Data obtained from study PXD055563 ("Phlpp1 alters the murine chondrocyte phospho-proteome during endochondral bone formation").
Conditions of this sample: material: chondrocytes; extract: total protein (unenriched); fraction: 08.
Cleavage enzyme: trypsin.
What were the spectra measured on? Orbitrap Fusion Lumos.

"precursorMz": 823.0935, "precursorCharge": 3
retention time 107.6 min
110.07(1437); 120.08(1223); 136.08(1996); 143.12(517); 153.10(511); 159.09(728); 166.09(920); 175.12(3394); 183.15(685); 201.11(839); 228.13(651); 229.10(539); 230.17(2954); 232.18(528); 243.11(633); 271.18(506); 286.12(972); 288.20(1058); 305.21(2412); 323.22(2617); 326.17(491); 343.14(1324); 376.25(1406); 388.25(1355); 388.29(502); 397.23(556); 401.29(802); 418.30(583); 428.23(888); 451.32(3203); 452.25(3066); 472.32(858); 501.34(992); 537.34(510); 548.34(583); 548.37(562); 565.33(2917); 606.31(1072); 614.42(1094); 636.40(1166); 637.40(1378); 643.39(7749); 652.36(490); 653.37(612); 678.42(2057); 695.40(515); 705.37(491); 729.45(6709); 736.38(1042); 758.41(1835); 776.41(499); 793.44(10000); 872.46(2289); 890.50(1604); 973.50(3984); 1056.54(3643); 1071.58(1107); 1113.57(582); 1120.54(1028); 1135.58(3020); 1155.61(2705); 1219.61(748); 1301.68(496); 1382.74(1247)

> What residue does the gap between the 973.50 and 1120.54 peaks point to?
Gap 147.04: methionine (M) with oxidation, residue mass 147.04.

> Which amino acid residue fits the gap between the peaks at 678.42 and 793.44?
That is a gap of 115.02, so it matches aspartate (D) (residue mass 115.03).

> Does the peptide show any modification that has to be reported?
Reportable modification: yes; a TMTpro tag on the N-terminus, oxidation on M1 and oxidation on M11.

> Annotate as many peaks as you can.
y1 (175.12), y2 (288.20), y3 (401.29), y4 (472.32), y6 (643.39), y7 (758.41), y8 (872.46), y9 (973.50), y10 (1120.54), y11 (1219.61), b1 (452.25), b2 (565.33), b3 (678.42), b4 (793.44), b5 (890.50), b8 (1135.58), y2-NH3 (271.18), y10-CH4SO (1056.54), y11-CH4SO (1155.61), y14-CH4SO (1382.74), b2-CH4SO (501.34), b3-CH4SO (614.42), b4-CH4SO (729.45), b8-CH4SO (1071.58), a2 (537.34), internal-PM-CO (201.11), internal-GGI (228.13), internal-PM (229.10), internal-GNA (243.11), internal-PMG (286.12), internal-LDP (326.17), internal-PMGG (343.14), tag ion (305.21)

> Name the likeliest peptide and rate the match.
[+304.2071]-M[+15.9949]LLDPMGGIVM[+15.9949]TNDGNAILR (confidence 99%)